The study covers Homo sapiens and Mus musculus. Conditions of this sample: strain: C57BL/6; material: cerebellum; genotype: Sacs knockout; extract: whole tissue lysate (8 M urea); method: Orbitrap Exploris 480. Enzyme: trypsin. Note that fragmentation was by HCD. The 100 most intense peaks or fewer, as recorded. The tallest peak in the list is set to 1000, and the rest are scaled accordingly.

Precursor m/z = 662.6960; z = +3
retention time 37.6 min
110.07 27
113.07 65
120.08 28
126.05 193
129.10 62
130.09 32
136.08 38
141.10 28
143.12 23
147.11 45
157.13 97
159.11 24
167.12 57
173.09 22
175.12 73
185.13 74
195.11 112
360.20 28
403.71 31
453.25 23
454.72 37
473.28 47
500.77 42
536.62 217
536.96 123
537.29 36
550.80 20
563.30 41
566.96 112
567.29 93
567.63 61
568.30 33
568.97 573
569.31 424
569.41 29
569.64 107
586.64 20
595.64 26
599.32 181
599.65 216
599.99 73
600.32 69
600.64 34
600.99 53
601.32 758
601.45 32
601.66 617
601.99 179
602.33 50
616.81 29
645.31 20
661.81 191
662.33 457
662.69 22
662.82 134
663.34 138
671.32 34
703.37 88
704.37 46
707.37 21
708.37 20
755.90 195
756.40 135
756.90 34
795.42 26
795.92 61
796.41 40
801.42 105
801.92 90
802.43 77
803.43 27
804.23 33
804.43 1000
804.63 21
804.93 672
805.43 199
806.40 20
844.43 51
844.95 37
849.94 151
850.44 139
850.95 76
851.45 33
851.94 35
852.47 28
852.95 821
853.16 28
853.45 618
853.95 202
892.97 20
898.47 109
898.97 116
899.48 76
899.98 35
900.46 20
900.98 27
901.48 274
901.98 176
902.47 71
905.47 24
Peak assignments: 157.13 a2+, 167.12 b2-H2O+, 175.12 y1+, 185.13 b2+, 195.11 internal-PP, 360.20 y3+, 473.28 y4+, 568.97 y15+++, 569.31 y15+++ isotope, 569.64 y15+++ 2nd isotope, 601.32 y16+++, 601.66 y16+++ isotope, 601.99 y16+++ 2nd isotope, 602.33 y16+++ 3rd isotope, 703.37 y6+, 707.37 y12++, 755.90 y13++, 756.40 y13++ isotope, 756.90 y13++ 2nd isotope, 795.42 y14-H2O++, 795.92 y14-NH3++, 796.41 y14-NH3++ isotope, 804.43 y14++, 804.93 y14++ isotope, 805.43 y14++ 2nd isotope, 852.95 y15++, 853.45 y15++ isotope, 853.95 y15++ 2nd isotope, 892.97 y16-NH3++, 901.48 y16++, 901.98 y16++ isotope, 902.47 y16++ 2nd isotope
Candidates:
  LAPPPPRTPEQVTEIANR - secure, 99%
PTMs: none | Chemical formula: C87H144N26O27 | Calculated monoisotopic mass: 1985.0694 Da | Precursor error: -1.6 ppm | Backbone bonds with an ion: 9 of 17 | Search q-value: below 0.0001 | Organism: Mus musculus | Precursor neutral mass: 1985.066 Da | Residues whose order the peaks leave open: L1-A2, R7-V12, T13-E14, A16-N17